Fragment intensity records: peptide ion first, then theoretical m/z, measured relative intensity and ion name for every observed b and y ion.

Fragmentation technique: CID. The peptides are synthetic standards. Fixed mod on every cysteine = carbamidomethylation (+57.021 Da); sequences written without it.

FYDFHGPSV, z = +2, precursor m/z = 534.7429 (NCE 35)
758.35[100] (y7)
311.14[16] (b2)
476.20[16] (b8 2+)
643.32[14] (y6)
921.41[11] (y8)
426.17[10] (b3)
496.25[10] (y5)
710.29[8] (b5)
951.40[8] (b8)
461.21[6] (y8 2+)
359.19[5] (y4)
767.31[3] (b6)
302.17[2] (y3)
432.69[2] (b7 2+)
864.37[2] (b7)
205.12[1] (y2)
573.23[1] (b4)

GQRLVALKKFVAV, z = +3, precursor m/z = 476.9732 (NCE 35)
656.42[100] (b12 2+)
620.90[75] (b11 2+)
625.38[40] (b6)
738.46[35] (b7)
554.34[32] (b5)
563.36[31] (y5)
438.29[29] (y8 2+)
455.27[22] (b4)
691.45[22] (y6)
571.36[20] (b10 2+)
189.12[15] (y2)
497.83[12] (b9 2+)
342.19[9] (b3)
402.77[9] (y7 2+)
866.56[8] (b8)
804.53[6] (y7)
875.57[6] (y8)
277.67[5] (b5 2+)
313.19[5] (b6 2+)
346.23[5] (y6 2+)
369.73[5] (b7 2+)
171.60[3] (b3 2+)
433.78[2] (b8 2+)
435.26[2] (y4)
487.82[2] (y9 2+)

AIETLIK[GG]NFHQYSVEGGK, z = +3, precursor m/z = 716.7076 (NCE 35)
810.91[100] (y13 2+)
754.37[56] (y12 2+)
982.50[47] (y16 2+)
917.98[35] (y15 2+)
867.42[22] (y8)
633.30[19] (y11 2+)
972.99[12] (b16 2+)
641.39[8] (b6)
528.30[7] (b5)
576.30[6] (y6)
415.22[5] (b4)
502.74[5] (y9 2+)
705.38[4] (b11 2+)
739.36[4] (y7)
883.52[4] (b7)
944.48[4] (b15 2+)
261.16[3] (y3)
314.17[3] (b3)
786.91[2] (b12 2+)
997.57[2] (b8)
1001.51[2] (b17 2+)
1004.48[2] (y9)
370.18[1] (y7 2+)
390.20[1] (y4)
489.27[1] (y5)
830.43[1] (b13 2+)
879.96[1] (b14 2+)

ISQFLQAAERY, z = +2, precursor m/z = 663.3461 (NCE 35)
572.81[100] (b10 2+)
737.36[65] (y6)
609.30[61] (y5)
538.26[50] (y4)
563.29[48] (y9 2+)
467.22[35] (y3)
850.44[35] (y7)
997.51[32] (y8)
589.33[26] (b5)
338.18[24] (y2)
476.25[19] (b4)
717.39[18] (b6)
788.43[17] (b7)
859.47[15] (b8)
606.80[14] (y10 2+)
988.51[11] (b9)
499.26[8] (y8 2+)
329.18[6] (b3)
1125.57[5] (y9)
1144.61[4] (b10)
1212.60[4] (y10)
201.12[1] (b2)
425.72[1] (y7 2+)

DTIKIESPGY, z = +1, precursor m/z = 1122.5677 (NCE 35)
787.42[100] (b7)
571.34[64] (b5)
1007.54[57] (y9)
941.49[54] (b9)
700.39[48] (b6)
458.26[37] (b4)
793.41[30] (y7)
906.49[13] (y8)
423.19[8] (y4)
665.31[8] (y6)
884.47[7] (b8)
336.16[4] (y3)
330.17[2] (b3)

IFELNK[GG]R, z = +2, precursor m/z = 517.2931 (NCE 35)
773.43[100] (y5)
460.75[67] (y6 2+)
261.16[44] (b2)
644.38[41] (y4)
531.30[33] (y3)
390.20[23] (b3)
417.26[11] (y2)
503.29[11] (b4)
920.49[7] (y6)
387.22[5] (y5 2+)
859.47[4] (b6)
175.12[3] (y1)
617.33[2] (b5)
430.24[1] (b6 2+)

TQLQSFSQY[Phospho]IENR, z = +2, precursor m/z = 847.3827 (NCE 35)
989.41[100] (y7)
1223.51[99] (y9)
732.83[80] (y11 2+)
774.32[42] (y5)
1136.48[32] (y8)
418.20[25] (y3)
1276.56[24] (b10)
531.29[23] (y4)
902.38[19] (y6)
705.36[18] (b6)
1163.48[18] (b9)
1464.65[18] (y11)
792.39[15] (b7)
343.20[13] (b3)
471.26[12] (b4)
1405.60[12] (b11)
676.29[11] (y10 2+)
289.16[10] (y2)
920.45[9] (b8)
1351.57[9] (y10)
558.29[7] (b5)
568.74[7] (y8 2+)
1519.65[7] (b12)
612.26[4] (y9 2+)
796.86[3] (y12 2+)
451.69[1] (y6 2+)
495.21[1] (y7 2+)